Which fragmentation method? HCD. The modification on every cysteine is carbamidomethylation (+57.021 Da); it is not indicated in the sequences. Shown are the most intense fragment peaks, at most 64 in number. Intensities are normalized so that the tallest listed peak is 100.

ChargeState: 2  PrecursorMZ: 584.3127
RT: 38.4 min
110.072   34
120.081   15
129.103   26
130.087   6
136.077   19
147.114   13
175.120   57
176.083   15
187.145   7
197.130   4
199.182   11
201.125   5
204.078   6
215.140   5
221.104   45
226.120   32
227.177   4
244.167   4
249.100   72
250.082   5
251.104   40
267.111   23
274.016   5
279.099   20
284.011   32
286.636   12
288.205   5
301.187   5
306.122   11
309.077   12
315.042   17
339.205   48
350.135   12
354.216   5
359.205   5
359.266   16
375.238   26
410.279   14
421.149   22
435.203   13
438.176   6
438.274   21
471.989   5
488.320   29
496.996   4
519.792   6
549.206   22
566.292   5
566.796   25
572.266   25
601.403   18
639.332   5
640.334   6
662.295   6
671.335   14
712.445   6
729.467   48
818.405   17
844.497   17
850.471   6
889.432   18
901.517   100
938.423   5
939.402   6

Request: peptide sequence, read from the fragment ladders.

Converting the precursor at m/z 584.3127 (2+) to neutral mass gives 1166.611 Da.

y series (read from the C-terminus; start 19.018, water plus a proton):
y1 175.120: +156.102 = R
y2 288.205: +113.085 = L/I
y3 375.238: +87.033 = S
y4 488.320: +113.082 = L/I
y5 601.403: +113.083 = L/I
y6 729.467: +128.064 = Q
y7 844.497: +115.030 = D
y8 901.517: +57.020 = G
Difference between MH+ and the last y ion: 266.10 = a mass that would fit E + H

Putting the steps together: [gap 266.10]GDQLLSLR. This is not a full sequence. L = Leu or Ile.

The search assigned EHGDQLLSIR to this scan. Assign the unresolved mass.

- EH: calculated 266.102, observed 266.10
Its calculated mass is 1166.604 Da, and the precursor gives 1166.611.

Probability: 99%
Fragment matches: 175.120 = y1; 288.205 = y2; 375.238 = y3; 488.320 = y4; 601.403 = y5; 729.467 = y6; 844.497 = y7; 901.517 = y8; 519.792 = y9²⁺; 267.111 = b2; 712.445 = y6-NH3; 249.100 = b2-H2O; 306.122 = b3-H2O; 421.149 = b4-H2O; 549.206 = b5-H2O; 662.295 = b6-H2O; 199.182 = internal LL-CO; 201.125 = internal LS; 227.177 = internal LL; 438.176 = internal HGDQ; 110.072 = H immonium